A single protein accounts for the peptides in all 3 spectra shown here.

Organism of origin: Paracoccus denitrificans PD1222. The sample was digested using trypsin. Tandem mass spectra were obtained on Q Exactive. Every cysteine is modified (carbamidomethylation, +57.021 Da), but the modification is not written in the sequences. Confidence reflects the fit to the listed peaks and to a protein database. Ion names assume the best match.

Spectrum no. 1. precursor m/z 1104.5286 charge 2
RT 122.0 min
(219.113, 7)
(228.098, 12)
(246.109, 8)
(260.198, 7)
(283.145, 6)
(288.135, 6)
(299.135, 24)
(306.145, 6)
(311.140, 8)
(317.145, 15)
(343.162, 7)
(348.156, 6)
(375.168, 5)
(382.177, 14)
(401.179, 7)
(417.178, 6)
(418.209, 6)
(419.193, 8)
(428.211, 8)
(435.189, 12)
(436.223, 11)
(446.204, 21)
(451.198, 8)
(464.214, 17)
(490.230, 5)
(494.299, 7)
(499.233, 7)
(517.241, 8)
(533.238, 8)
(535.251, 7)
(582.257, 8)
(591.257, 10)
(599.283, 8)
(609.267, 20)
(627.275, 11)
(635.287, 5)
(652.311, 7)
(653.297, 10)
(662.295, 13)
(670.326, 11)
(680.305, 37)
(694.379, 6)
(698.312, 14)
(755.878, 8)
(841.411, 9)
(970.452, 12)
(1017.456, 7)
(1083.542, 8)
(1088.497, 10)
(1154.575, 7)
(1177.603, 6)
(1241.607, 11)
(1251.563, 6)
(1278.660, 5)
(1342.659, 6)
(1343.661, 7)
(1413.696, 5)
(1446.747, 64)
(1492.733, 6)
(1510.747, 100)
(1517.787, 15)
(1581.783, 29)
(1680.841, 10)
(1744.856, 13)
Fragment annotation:
int AF: 219.113
b3-H2O: 228.098
b3: 246.109
y2: 260.198
int FY-CO: 283.145
int SAF-H2O: 288.135
b4-H2O: 299.135
int SAF: 306.145
int FY: 311.140
b4: 317.145
int AFY: 382.177
int PATSA: 428.211
int AEAY: 435.189
b5-H2O: 446.204
b5: 464.214
y4: 494.299
a6: 599.283
b6-H2O: 609.267
b6: 627.275
b7-H2O: 680.305
y6: 694.379
b7: 698.312
y14++: 755.878
y7: 841.411
y8: 970.452
y9: 1083.542
y10: 1154.575
y11-CH4SO: 1177.603
y11: 1241.607
y12-CH4SO: 1278.660
y12: 1342.659
y12 isotope: 1343.661
y13: 1413.696
y14-CH4SO: 1446.747
y14-H2O: 1492.733
y14: 1510.747
y15-CH4SO: 1517.787
y15: 1581.783
y16-CH4SO: 1680.841
y16: 1744.856
Likeliest peptide: TGSAFYAPATSAIEM[+15.9949]AEAYLK - 99%

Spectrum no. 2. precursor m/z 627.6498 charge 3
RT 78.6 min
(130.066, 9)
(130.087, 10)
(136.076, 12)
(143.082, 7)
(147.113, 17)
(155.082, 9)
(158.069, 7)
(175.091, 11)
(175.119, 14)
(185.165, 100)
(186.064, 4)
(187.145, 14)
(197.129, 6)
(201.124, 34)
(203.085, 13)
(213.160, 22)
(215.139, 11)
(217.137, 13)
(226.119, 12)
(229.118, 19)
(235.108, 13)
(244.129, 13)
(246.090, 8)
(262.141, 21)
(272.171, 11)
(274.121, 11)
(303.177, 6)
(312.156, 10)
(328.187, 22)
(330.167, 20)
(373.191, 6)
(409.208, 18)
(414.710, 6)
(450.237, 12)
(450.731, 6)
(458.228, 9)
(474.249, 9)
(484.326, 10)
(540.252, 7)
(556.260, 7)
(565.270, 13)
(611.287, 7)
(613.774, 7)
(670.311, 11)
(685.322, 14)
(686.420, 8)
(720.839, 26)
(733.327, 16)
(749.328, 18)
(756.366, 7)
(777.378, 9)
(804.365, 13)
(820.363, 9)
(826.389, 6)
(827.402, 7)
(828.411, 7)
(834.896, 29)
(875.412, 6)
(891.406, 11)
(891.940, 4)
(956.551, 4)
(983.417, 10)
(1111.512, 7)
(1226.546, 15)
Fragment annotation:
y1-NH3: 130.087
y1: 147.113
int AM-CO: 175.091
a2: 185.165
int IT-CO: 187.145
int IT-H2O: 197.129
int ID-CO: 201.124
int AM: 203.085
b2: 213.160
int IT: 215.139
int ID: 229.118
y2-H2O: 244.129
y2: 262.141
int DIT-H2O: 312.156
b3: 328.187
int DIT: 330.167
y3: 409.208
y4: 540.252
y9++: 556.260
y5: 611.287
y10++: 613.774
y11++: 670.311
y12++: 720.839
y13++: 777.378
y14-NH3++: 826.389
y14++: 834.896
y8: 983.417
y9: 1111.512
y10: 1226.546
Likeliest peptide: VIDITLDKDEQAMFDK - 99%

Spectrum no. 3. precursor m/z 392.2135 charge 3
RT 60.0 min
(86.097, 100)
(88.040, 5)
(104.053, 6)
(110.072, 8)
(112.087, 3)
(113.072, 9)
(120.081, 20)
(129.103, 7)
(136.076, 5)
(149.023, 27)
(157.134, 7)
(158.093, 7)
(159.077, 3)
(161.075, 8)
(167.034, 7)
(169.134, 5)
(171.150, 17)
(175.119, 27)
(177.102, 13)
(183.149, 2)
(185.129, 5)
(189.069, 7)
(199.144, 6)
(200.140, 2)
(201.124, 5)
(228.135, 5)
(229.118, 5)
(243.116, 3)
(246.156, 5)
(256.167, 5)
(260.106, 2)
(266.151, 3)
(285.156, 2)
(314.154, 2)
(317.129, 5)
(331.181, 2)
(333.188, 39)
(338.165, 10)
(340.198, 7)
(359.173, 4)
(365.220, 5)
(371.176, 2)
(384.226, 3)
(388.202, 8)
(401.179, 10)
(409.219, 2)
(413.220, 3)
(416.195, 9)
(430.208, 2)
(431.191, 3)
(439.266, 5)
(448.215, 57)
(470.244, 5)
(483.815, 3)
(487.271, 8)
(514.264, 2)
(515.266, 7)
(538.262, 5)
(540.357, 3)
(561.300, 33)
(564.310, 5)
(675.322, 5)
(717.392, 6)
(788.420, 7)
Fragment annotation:
immonium L/I: 86.097
immonium D: 88.040
immonium M: 104.053
immonium R-NH3: 112.087
y1-NH3: 158.093
int SA: 159.077
int GM-CO: 161.075
a2: 171.150
y1: 175.119
int GM: 189.069
b2: 199.144
int LD-CO: 201.124
int AGV: 228.135
int LD: 229.118
y2: 246.156
b3: 256.167
int GMA: 260.106
int GMAG: 317.129
y3: 333.188
int VGMA: 359.173
y4-H2O: 430.208
y4-NH3: 431.191
y4: 448.215
a6: 487.271
b6: 515.266
y5: 561.300
y7: 717.392
y8: 788.420
Likeliest peptide: VVGMAGVLDSAR - 99%

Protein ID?
Malate dehydrogenase (mdh, A1AZH9).

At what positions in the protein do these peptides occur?
VVGMAGVLDSAR (141-152), TGSAFYAPATSAIEMAEAYLK (228-248), VIDITLDKDEQAMFDK (285-300).

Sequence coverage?
The sequence coverage is 49 of 320 residues, equal to 15%.